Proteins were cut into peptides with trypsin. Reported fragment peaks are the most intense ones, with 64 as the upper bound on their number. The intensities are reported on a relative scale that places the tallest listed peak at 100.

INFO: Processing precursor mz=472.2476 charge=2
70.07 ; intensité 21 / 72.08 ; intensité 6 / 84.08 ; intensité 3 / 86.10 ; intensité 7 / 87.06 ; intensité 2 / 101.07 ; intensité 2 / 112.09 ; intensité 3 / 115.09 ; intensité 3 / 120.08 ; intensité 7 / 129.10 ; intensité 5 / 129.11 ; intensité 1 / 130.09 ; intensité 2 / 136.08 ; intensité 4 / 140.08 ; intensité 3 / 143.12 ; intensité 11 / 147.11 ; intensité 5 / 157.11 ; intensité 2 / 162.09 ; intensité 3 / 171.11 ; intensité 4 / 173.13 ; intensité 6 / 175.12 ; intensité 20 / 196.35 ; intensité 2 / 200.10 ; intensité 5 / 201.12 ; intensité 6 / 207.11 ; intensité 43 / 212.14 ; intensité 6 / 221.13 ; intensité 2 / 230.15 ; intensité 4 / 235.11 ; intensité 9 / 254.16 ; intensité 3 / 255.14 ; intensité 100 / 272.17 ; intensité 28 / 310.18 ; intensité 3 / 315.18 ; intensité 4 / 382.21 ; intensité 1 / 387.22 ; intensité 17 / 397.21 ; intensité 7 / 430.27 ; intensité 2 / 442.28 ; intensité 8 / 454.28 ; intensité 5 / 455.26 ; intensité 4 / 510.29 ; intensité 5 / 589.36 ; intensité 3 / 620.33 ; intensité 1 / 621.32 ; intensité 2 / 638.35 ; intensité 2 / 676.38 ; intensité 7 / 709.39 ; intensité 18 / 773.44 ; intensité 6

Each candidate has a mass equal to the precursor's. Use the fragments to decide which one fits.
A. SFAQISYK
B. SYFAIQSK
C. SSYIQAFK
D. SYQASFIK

Best fit: A
b and y ion matches: 7 for A, 1 for B, 1 for C and 1 for D.

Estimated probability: 99%
Assigned peaks:
147.11 y1 +K
310.18 y2 +Y
397.21 y3 +S
510.29 y4 +I
638.35 y5 +Q
709.39 y6 +A
235.11 b2 +SF
129.10 y1-H2O
130.09 y1-NH3
620.33 y5-H2O
621.32 y5-NH3
207.11 a2
84.08 Imm-K-NH3
86.10 Imm-L/I
101.07 Imm-Q
120.08 Imm-F
136.08 Imm-Y